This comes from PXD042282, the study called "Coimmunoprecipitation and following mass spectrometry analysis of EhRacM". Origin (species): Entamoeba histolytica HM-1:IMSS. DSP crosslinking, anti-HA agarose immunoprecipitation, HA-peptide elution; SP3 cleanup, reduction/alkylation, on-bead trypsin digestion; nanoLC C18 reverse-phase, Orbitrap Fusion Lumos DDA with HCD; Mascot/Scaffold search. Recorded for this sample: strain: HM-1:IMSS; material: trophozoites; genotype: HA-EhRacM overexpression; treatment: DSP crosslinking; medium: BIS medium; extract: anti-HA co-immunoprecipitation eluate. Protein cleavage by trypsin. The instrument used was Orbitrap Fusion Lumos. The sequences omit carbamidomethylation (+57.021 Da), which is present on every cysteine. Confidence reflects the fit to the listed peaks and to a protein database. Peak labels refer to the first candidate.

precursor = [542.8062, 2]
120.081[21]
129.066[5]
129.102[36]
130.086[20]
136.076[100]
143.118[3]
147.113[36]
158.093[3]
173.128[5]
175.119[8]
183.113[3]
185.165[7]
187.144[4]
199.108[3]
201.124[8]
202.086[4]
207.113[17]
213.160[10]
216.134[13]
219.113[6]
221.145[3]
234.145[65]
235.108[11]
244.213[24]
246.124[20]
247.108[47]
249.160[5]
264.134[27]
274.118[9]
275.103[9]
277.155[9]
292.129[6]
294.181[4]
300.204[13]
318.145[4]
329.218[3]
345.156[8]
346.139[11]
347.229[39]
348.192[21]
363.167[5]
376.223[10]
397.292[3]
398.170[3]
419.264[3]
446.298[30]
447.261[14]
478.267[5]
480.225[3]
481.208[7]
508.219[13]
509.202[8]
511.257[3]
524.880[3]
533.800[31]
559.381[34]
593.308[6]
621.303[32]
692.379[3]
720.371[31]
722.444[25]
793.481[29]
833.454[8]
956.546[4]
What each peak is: 147.113 y1; 234.145 y2; 347.229 y3; 446.298 y4; 559.381 y5; 722.444 y6; 793.481 y7; 956.546 y8; 292.129 b2; 363.167 b3; 129.102 y1-H2O; 130.086 y1-NH3; 216.134 y2-H2O; 329.218 y3-H2O; 274.118 b2-H2O; 275.103 b2-NH3; 345.156 b3-H2O; 346.139 b3-NH3; 508.219 b4-H2O; 509.202 b4-NH3; 621.303 b5-H2O; 720.371 b6-H2O; 833.454 b7-H2O; 264.134 a2; 533.800 precursor-H2O(2+); 173.128 internal IS-CO; 183.113 internal IS-H2O; 185.165 internal LV-CO; 201.124 internal IS; 207.113 internal YA-CO; 213.160 internal LV; 235.108 internal YA; 249.160 internal YL-CO; 277.155 internal YL; 348.192 internal AYL; 376.223 internal YLV; 398.170 internal YAY; 447.261 internal AYLV; 511.257 internal YAYL; 136.076 Y immonium
Sequence: QYAYLVISK
Probability correct: 99%
Modified residues: none | Chemical formula: C52H81N11O14 | Calculated monoisotopic mass: 1083.5964 Da | Error: +1.3 ppm | Bonds covered: 8 of 8 | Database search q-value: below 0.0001 | Protein: Uncharacterized protein (EHI_049680, C4LUG9) | Protein positions: 61-69 | Species: Entamoeba histolytica | Precursor neutral mass: 1083.598 Da